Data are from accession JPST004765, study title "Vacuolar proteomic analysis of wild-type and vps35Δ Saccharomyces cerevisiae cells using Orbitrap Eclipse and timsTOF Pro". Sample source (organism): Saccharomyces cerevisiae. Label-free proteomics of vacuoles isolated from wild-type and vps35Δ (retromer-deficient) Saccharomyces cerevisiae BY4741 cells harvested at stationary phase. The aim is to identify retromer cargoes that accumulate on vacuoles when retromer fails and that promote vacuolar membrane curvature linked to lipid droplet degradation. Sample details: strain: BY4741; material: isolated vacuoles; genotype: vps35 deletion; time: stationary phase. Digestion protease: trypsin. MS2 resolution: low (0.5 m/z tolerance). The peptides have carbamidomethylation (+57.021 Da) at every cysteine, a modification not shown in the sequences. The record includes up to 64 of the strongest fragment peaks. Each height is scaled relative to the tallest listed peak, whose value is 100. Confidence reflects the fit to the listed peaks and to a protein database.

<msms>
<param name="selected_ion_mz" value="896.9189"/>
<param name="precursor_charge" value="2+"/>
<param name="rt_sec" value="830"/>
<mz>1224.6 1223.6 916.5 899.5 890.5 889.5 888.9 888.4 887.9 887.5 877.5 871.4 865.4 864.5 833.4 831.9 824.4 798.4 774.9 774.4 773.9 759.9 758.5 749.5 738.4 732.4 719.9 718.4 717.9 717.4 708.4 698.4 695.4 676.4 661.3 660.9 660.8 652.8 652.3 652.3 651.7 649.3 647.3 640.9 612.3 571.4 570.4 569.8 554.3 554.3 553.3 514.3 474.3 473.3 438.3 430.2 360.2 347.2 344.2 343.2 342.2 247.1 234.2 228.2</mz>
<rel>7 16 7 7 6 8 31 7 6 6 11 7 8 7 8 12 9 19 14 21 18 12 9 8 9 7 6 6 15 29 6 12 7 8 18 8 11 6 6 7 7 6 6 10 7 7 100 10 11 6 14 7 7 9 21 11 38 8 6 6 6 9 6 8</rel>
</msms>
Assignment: TDIDSEHPEAQPLLNN
Reliability: high
Modifications: none | Molecular formula: C75H117N21O30 | Error: -2.4 ppm | Protein match: Uncharacterized vacuolar membrane protein YNL115C (YNL115C, P53925) | Position in protein: 18-33 | Species: Saccharomyces cerevisiae | Residues whose order the peaks leave open: T1-I3, D4-E6, P8-A10
Annotated peaks: 247.1 y2 | 342.2 y3-H2O | 360.2 y3 | 473.3 y4 | 514.3 b5-H2O | 553.3 y5-NH3 | 554.3 y5-NH3 13C | 570.4 y5 | 571.4 y5 13C | 612.3 b11++ | 660.8 b12++ | 661.3 b6 | 698.4 y6 | 717.4 b13++ | 732.4 y13++ | 773.9 b14++ | 798.4 b7 | 877.5 b8-H2O | 887.9 parent-H2O++ | 1223.6 b11 | 1224.6 b11 13C